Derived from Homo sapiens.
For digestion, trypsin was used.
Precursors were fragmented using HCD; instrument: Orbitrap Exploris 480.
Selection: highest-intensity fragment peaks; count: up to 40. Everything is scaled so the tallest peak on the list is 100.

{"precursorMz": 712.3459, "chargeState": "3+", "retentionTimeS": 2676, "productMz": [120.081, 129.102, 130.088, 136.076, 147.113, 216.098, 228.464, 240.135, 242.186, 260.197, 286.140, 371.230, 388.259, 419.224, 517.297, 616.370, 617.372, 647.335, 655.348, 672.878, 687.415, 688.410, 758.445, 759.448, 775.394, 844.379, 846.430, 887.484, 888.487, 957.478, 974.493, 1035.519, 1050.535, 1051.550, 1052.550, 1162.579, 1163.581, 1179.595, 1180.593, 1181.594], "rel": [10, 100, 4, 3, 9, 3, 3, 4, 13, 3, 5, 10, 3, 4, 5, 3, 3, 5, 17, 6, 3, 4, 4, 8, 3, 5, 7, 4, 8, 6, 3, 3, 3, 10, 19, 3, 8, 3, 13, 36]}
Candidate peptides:
1. SEKPLEN[Deamidated]GTGFQAQDISGQK | moderate, 75%
Measured neutral mass: 2134.016 Da
Assignments: 147.11 y1; 419.22 y4; 647.34 y6; 775.39 y7; 846.43 y8; 974.49 y9; 129.10 y1-18; 130.09 y1-17; 120.08 imm. F